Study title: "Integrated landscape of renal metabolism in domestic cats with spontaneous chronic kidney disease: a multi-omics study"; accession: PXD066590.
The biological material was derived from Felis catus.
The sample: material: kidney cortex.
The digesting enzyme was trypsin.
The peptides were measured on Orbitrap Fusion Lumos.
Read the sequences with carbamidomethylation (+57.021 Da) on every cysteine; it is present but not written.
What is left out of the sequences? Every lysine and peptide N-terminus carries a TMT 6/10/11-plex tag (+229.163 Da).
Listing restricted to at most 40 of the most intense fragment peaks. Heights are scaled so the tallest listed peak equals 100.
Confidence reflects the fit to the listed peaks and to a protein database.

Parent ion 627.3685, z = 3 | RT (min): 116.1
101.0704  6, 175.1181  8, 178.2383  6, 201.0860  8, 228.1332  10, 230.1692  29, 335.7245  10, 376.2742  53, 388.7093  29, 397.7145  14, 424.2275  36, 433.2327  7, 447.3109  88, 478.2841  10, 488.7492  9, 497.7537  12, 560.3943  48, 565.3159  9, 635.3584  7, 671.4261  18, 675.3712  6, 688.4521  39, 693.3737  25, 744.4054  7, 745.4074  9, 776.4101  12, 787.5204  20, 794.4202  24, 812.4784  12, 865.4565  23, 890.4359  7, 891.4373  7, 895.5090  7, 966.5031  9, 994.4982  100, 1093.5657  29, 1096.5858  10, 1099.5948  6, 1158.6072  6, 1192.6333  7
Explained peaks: 376.2742 -> y_1, 447.3109 -> y_2, 560.3943 -> y_3, 688.4521 -> y_4, 787.5204 -> y_5, 478.2841 -> b_2, 565.3159 -> b_3, 693.3737 -> b_4, 794.4202 -> b_5, 865.4565 -> b_6, 994.4982 -> b_7, 1093.5657 -> b_8, 1192.6333 -> b_9, 671.4261 -> y_4-NH3, 776.4101 -> b_5-H2O, 966.5031 -> a_7, 201.0860 -> internal AE, 228.1332 -> internal VQ, 101.0704 -> imm. Q, 230.1692 -> cleaved tag
Putative peptide: TFSQTAEVVQLAK
Probability: 99%
Not ruled out: n/a
Precursor error: +0.9 ppm
Bonds covered: 11 of 12
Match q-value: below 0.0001
From protein: Coiled-coil domain containing 51 (CCDC51, A0ABI8ALV5)
Location: 350-362
Species: Felis catus
Measured neutral mass: 1879.084 Da
Stretches of unproven order: T1-F2